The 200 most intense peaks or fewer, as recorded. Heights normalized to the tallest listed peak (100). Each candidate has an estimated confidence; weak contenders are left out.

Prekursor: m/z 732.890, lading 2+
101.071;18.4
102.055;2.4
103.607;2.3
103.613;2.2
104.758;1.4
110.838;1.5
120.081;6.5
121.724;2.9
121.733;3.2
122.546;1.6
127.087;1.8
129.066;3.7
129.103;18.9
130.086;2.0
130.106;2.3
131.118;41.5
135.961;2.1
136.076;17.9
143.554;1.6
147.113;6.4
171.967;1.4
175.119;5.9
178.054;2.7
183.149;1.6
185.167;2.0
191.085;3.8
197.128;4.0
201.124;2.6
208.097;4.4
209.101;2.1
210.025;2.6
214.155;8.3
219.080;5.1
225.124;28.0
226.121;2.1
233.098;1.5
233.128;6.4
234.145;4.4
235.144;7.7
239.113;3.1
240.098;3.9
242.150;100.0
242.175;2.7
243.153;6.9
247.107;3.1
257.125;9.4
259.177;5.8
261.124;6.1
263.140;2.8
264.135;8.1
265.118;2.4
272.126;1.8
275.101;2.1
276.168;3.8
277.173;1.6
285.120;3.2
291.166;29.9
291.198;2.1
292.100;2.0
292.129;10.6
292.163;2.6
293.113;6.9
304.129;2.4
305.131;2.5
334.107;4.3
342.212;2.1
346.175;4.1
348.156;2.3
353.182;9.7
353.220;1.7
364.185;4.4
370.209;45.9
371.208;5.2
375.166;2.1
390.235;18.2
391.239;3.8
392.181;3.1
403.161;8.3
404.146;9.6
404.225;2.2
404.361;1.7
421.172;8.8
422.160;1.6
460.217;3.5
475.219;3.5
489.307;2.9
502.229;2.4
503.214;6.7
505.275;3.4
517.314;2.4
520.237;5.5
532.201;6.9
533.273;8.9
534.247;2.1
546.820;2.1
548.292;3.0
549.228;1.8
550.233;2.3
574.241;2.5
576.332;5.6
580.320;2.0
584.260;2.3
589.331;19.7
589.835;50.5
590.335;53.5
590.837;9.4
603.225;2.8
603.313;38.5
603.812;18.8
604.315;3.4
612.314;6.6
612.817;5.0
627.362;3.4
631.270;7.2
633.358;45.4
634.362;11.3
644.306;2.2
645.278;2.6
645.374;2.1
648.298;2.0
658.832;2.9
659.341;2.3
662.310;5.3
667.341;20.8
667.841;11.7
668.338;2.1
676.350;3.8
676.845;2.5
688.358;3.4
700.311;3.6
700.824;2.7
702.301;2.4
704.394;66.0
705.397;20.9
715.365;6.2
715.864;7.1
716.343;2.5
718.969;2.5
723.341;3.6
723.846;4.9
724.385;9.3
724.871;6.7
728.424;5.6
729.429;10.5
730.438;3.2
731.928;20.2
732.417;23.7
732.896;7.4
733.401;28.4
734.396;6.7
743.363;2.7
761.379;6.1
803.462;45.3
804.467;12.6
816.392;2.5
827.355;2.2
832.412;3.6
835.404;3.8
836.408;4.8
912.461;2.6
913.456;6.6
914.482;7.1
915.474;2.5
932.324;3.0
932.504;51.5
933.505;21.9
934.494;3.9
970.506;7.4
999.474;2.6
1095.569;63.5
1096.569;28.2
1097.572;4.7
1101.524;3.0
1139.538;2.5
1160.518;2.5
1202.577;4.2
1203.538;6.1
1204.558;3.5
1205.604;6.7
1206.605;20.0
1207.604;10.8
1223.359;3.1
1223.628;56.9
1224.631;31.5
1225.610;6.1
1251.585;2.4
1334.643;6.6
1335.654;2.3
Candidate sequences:
1. LQQYEVAGSVVGSK | firm
Calculated monoisotopic mass: 1463.7620 Da
Cleavages seen: 13 of 13
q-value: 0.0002
From protein: BOS complex subunit NCLN (WBGene00278535, A0A2A6C4P3)
Location: 45-58
Observed mass: 1463.765 Da
Stretches of unproven order: none
Assigned peaks: 242.150 -> b2, 704.394 -> y8, 1095.569 -> y11, 1223.628 -> y12, 932.504 -> y10, 370.209 -> b3, 633.358 -> y7, 803.462 -> y9, 603.313 -> y12-H2O 2+, 1224.631 -> y12 isotope, 291.166 -> y3, 1096.569 -> y11 isotope, 225.124 -> b2-NH3, 933.505 -> y10 isotope, 705.397 -> y8 isotope, 667.341 -> y13-H2O 2+, 1206.605 -> y12-NH3, 129.103 -> y1-H2O, 603.812 -> y12-H2O 2+ isotope, 101.071 -> Imm-Q, 390.235 -> y4, 136.076 -> Imm-Y, 804.467 -> y9 isotope, 667.841 -> y13-H2O 2+ isotope, 634.362 -> y7 isotope, 1207.604 -> y12-NH3 isotope, 292.129 -> int(QY), 353.182 -> b3-NH3, 257.125 -> int(QQ), 533.273 -> b4, 421.172 -> int(QYE), 403.161 -> int(QYE-H2O), 214.155 -> a2, 264.135 -> int(QY-CO), 243.153 -> b2 isotope, 293.113 -> int(YE), 612.314 -> y12 2+, 147.113 -> y1, 761.379 -> b6, 576.332 -> y6, 520.237 -> int(QYEV), 662.310 -> b5, 371.208 -> b3 isotope, 612.817 -> y12 2+ isotope, 1097.572 -> y11 2nd isotope, 234.145 -> y2, 676.350 -> y13 2+, 391.239 -> y4 isotope, 129.066 -> int(AG), 832.412 -> b7, 604.315 -> y12-H2O 2+ 2nd isotope, 505.275 -> a4, 392.181 -> int(YEV), 548.292 -> y11 2+, 489.307 -> y5, 915.474 -> y10-NH3, 102.055 -> Imm-E, 265.118 -> int(YE-CO), 130.106 -> y1-H2O isotope, 644.306 -> b5-H2O, 275.101 -> int(YE-H2O), 668.338 -> y13-H2O 2+ 2nd isotope, 342.212 -> a3, 130.086 -> y1-NH3, 549.228 -> int(QQYE)

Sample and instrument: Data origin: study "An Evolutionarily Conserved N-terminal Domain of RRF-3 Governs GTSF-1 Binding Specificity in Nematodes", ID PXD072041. Species listed for the study: Caenorhabditis briggsae and Pristionchus pacificus. Enzymatic digestion was performed using trypsin. Mass spectrometer: Q Exactive Plus. Fragmentation method: HCD.